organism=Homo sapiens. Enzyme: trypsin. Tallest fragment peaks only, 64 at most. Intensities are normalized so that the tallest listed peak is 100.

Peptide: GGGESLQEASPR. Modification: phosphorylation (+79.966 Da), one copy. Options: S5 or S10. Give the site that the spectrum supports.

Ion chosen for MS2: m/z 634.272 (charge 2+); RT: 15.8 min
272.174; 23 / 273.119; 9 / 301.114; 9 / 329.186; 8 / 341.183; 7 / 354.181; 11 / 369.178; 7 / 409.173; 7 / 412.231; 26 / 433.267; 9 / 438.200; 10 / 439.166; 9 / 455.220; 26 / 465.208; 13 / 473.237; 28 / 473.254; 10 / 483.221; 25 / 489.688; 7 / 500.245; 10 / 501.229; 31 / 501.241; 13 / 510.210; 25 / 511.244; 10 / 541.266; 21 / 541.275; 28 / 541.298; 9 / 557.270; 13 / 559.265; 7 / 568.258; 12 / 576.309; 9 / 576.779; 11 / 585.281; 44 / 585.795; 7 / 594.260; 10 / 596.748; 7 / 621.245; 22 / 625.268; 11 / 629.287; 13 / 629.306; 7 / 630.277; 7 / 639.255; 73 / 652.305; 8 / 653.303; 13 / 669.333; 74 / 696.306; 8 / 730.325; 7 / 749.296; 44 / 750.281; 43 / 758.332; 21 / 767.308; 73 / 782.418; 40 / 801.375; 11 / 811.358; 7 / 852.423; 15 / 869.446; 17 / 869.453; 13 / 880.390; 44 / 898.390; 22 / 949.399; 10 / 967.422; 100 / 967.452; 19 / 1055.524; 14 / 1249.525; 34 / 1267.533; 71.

The modification is located at S10, i.e. GGGESLQEAS[+79.9663]PR. Looking at y5 at 639.255, y6 at 767.308 and y7 at 880.390, the match is with S10, not with S5.

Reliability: high
Peak labels:
m/z 272.17: y2
m/z 273.12: a4
m/z 301.11: b4
m/z 412.23: y4-98
m/z 439.17: y3
m/z 473.24: a6
m/z 483.22: b6-18
m/z 501.23: b6
m/z 510.21: y4
m/z 541.28: y5-98
m/z 585.28: p-98(2+)
m/z 596.75: y11-18(2+)
m/z 621.25: y5-18
m/z 625.27: p-18(2+)
m/z 629.29: b7
m/z 639.26: y5
m/z 669.33: y6-98
m/z 749.30: y6-18
m/z 750.28: y6-17
m/z 758.33: b8
m/z 767.31: y6
m/z 782.42: y7-98
m/z 811.36: b9-18
m/z 869.45: y8-98
m/z 880.39: y7
m/z 898.39: b10-98
m/z 967.42: y8
m/z 1055.52: y10-98
m/z 1267.53: p